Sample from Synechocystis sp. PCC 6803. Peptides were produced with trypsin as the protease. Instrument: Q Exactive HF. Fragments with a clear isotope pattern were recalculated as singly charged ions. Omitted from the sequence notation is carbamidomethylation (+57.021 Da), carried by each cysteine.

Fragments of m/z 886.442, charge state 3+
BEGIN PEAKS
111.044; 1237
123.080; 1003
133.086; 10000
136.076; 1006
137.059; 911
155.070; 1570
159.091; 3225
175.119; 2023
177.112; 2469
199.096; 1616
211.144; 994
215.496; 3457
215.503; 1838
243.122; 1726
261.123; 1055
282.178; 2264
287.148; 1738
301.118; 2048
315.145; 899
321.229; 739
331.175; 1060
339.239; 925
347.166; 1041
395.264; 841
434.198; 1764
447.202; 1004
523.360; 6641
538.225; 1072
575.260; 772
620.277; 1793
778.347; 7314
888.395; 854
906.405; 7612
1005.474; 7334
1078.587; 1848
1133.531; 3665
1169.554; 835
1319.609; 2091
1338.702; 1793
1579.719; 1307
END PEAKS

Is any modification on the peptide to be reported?
None to report.

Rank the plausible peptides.
1) KPIAIPGADNTPYWQVQGTWSGDR | 99%

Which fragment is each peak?
906.405 -> y8, 1005.474 -> y9, 778.347 -> y7, 523.360 -> b5, 1133.531 -> y10, 159.091 -> imm. W, 282.178 -> internal PIA, 1319.609 -> y11, 175.119 -> y1, 1078.587 -> b11, 620.277 -> y5, 1338.702 -> b13, 434.198 -> y4, 287.148 -> internal WQ-CO, 1579.719 -> y13, 261.123 -> internal PY, 347.166 -> y3, 136.076 -> imm. Y, 447.202 -> internal PYW, 211.144 -> internal PI, 339.239 -> b3, 315.145 -> internal WQ, 888.395 -> y8-H2O, 395.264 -> internal PIAI, 575.260 -> internal PYWQ, 321.229 -> b3-H2O

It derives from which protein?
Sll0272 protein (sll0272, P74394), residues 69 to 92.

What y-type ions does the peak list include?
y1, y3, y4, y5, y7, y8, y9, y10, y11 and y13.